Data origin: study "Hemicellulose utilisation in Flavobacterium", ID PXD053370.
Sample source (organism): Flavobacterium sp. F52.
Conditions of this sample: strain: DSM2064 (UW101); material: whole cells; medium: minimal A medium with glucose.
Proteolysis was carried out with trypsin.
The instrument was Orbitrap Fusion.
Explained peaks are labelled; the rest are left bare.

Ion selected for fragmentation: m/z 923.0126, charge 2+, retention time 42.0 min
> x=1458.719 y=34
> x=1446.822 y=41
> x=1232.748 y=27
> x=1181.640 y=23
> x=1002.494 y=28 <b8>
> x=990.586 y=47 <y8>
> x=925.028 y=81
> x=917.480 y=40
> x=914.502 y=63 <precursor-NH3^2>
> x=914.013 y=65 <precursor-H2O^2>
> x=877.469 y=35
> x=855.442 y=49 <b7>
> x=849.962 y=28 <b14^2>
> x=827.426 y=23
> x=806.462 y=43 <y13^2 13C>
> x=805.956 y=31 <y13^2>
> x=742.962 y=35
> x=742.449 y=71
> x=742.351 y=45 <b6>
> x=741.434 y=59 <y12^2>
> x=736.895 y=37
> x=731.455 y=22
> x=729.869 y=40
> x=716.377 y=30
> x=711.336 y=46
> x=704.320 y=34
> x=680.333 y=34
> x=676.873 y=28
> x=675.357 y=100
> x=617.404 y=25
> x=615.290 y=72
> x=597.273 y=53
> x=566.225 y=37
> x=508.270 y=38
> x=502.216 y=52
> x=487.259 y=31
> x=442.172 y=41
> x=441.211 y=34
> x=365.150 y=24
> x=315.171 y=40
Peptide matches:
#1 SFEHLQLFLNEVLKK - 0.90
Chemical formula: C87H137N21O23 | Calculated monoisotopic mass: 1844.0196 Da | Precursor mass error: -4.9 ppm | Cleavages seen: 6 of 14 | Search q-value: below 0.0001 | Measured neutral mass: 1844.011 Da